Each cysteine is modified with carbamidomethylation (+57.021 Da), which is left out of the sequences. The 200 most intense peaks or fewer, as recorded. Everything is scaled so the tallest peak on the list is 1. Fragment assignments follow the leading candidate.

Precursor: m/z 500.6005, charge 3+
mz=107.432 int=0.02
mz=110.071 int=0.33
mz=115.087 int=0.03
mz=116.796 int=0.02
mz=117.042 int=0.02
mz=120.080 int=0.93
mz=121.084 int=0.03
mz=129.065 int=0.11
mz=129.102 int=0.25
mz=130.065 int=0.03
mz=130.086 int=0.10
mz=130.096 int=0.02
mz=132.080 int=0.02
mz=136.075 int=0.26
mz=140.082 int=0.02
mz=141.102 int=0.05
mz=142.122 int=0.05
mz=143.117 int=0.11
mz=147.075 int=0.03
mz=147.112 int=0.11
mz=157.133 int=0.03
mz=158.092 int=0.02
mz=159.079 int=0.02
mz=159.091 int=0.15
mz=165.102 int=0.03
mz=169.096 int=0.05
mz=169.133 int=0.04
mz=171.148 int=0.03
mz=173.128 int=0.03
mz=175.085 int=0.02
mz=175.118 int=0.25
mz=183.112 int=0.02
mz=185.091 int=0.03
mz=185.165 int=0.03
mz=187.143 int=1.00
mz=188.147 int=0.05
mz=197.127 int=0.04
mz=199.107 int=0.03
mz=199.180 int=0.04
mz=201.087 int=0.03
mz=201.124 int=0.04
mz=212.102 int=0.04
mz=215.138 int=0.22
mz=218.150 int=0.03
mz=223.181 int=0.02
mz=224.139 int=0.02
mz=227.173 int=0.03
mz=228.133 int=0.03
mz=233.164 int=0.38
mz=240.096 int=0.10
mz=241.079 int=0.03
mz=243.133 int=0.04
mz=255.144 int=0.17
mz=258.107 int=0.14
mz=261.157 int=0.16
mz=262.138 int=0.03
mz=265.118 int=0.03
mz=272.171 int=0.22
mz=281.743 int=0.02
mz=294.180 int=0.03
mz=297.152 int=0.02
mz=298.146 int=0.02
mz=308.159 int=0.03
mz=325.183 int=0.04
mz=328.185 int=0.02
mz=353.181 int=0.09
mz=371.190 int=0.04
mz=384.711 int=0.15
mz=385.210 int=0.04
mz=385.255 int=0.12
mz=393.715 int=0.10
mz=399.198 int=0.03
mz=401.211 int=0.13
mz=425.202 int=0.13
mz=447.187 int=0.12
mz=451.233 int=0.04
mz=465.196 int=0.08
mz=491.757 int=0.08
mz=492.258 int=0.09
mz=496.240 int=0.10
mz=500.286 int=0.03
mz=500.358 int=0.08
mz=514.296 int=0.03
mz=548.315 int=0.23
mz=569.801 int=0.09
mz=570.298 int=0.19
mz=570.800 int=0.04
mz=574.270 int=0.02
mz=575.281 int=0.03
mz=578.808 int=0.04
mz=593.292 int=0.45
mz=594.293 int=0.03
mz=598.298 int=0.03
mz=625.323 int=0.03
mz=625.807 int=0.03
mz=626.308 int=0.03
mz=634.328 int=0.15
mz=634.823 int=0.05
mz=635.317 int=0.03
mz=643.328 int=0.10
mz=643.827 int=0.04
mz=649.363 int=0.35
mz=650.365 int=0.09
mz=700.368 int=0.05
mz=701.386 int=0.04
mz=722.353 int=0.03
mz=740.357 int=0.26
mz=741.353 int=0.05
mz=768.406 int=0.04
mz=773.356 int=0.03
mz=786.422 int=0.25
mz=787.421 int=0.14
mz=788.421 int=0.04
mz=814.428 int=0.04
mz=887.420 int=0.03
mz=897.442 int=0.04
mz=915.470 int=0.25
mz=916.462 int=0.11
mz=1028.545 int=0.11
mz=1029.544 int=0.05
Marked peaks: 175.118 is y1+ +R | 272.171 is y2+ +P | 385.255 is y3+ +L | 548.315 is y4+ +Y | 649.363 is y5+ +T | 325.183 is y5++ | 786.422 is y6+ +H | 393.715 is y6++ | 915.470 is y7+ +E | 1028.545 is y8+ +L | 578.808 is y9++ +Q | 643.328 is y10++ +E | 215.138 is b2+ +TL | 158.092 is y1-NH3+ | 255.144 is y2-NH3+ | 768.406 is y6-H2O+ | 384.711 is y6-H2O++ | 569.801 is y9-H2O++ | 570.298 is y9-NH3++ | 634.328 is y10-H2O++ | 197.127 is b2-H2O+ | 187.143 is a2+ | 240.096 is internal-EQ-H2O | 243.133 is internal-LE | 258.107 is internal-EQ | 265.118 is internal-TY | 353.181 is internal-LEQ-H2O | 371.190 is internal-LEQ | 110.071 is imm H | 136.075 is imm Y | 188.147 is a2+ 13C | 385.210 is y6-H2O++ 13C | 570.800 is y9-NH3++ 13C | 643.827 is y10++ 13C | 650.365 is y5+ 13C | 787.421 is y6+ 13C | 788.421 is y6+ 13C2 | 1029.544 is y8+ 13C
Matches:
1. TLEQLEHTYLPR (confidence 99%)
Molecular formula: C67H106N18O21; Calculated monoisotopic mass: 1498.7780 Da; Error: +1.1 ppm; Cleavages seen: 10 of 11; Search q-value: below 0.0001; Organism: Mytilus edulis; Precursor neutral mass: 1498.780 Da; Residues whose order the peaks leave open: T1-L2

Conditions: Sampled organism(s): Mytilus edulis. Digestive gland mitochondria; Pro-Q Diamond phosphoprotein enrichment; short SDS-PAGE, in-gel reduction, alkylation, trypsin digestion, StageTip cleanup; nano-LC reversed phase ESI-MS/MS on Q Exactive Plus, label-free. Experimental condition: material: digestive gland mitochondria; extract: phosphoprotein enrichment; treatment: normoxic control. For digestion, trypsin was used.